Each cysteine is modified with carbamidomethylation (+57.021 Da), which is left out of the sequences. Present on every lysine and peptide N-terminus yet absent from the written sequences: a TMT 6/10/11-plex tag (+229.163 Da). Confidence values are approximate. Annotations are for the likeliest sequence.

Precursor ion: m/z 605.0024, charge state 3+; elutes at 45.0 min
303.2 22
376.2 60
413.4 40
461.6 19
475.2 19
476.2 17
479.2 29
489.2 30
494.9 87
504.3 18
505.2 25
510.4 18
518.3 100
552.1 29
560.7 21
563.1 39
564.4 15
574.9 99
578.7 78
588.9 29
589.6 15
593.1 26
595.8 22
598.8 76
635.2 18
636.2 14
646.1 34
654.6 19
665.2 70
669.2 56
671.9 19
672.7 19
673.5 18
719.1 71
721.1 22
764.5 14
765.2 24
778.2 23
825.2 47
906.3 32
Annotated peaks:
b7(2+) 518.3
b8(2+) 574.9
y6(2+) 494.9
p-H2O(3+) 598.8
b10(2+) 719.1
y3 665.2
y1 376.2
b5 825.2
b5(2+) 413.4
y2 505.2
y4 778.2
b6(2+) 461.6
Assignment: LSHEEPLLCEK 99%
Modifications: only the fixed ones
Error: -0.2 ppm
Matched intensity: 50%
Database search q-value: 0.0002
Protein match: CUB and sushi domain-containing protein 3 (Csmd3, Q80T79)
Protein positions: 1042-1052
Neutral mass: 1811.985 Da
Order not shown by the fragments: L1-E5

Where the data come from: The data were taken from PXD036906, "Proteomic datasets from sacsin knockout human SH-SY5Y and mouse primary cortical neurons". Organism: Mus musculus. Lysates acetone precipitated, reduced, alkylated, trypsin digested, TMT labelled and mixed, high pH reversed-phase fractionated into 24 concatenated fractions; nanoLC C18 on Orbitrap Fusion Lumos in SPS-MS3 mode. The digestion used trypsin. Fragmentation by CID. Low-resolution MS/MS; allow 0.5 m/z on fragment masses.